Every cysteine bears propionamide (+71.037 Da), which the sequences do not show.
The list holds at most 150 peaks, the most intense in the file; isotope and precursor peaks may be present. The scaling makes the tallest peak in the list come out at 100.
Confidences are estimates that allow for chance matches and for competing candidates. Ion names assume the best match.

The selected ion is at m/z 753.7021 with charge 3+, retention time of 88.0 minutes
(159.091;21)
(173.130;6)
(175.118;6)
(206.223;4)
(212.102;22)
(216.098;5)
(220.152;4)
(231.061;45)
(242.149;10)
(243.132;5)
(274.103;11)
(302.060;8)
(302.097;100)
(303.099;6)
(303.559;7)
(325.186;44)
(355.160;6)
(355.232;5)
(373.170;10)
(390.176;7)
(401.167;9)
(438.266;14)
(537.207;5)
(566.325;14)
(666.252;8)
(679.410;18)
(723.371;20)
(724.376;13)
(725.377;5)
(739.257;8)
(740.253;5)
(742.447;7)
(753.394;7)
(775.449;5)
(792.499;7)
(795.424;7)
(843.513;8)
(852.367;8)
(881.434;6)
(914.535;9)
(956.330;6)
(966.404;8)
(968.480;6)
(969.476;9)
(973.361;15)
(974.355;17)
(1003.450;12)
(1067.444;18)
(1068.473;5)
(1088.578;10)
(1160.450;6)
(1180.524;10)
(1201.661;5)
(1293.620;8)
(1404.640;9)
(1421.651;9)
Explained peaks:
int(PN) 212.10
int(TN) 216.10
b2 231.06
int(IQ) 242.15
a3 274.10
b3 302.10
b3 M+1 303.10
int(PNL) 325.19
int(LIQ) 355.23
a4 373.17
y3 390.18
b4 401.17
int(PNLI) 438.27
y4 537.21
int(PNLIQ) 566.33
y5 666.25
int(PNLIQL) 679.41
y7 852.37
y15²⁺ 881.43
y8 966.40
y9-CH4SO 1003.45
y9 1067.44
y10 1180.52
y11 1293.62
y12-NH3 1404.64
y12 1421.65
Top hit: DDAVPNLIQLITNSVEM(+15.99)HAY
Conf.: almost certain, 99%
Next best: none close
PTMs: oxidation on M17
Monoisotopic mass: 2258.0889 Da
Matched intensity: 63%
Species: Bos taurus
Neutral mass: 2258.084 Da
Cleavage: one end was not made by the enzyme
Order not shown by the fragments: N6-I8, S14-V15, H18-Y20

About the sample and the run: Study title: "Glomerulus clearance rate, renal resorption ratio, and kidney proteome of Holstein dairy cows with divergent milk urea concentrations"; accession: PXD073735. Material from Bos taurus was analysed. The enzyme used for digestion was trypsin. MS used: Q Exactive HF.